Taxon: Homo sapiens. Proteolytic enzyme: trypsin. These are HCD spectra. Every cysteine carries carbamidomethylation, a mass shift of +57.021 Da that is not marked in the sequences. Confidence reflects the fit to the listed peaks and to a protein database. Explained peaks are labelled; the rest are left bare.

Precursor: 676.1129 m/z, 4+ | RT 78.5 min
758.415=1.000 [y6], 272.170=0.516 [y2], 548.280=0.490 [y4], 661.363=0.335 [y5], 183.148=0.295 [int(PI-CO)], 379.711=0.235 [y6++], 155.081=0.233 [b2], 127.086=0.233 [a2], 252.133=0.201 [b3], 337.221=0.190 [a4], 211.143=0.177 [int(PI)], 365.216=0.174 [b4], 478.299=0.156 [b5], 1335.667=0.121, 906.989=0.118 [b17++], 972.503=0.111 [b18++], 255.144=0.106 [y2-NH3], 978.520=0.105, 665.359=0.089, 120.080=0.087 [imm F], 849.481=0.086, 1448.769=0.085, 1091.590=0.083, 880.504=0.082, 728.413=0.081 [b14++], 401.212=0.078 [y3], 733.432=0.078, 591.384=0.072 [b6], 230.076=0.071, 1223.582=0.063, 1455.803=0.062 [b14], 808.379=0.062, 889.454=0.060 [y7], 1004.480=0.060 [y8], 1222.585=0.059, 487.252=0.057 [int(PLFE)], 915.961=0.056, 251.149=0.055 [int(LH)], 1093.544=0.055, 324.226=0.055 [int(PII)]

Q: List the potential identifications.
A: GPPIILEATLHLAEIEDMPLFEPR (0.99)

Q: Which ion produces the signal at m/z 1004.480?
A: The signal at m/z 1004.480 is annotated y8: the last 8 residues (DMPLFEPR), charge 1+.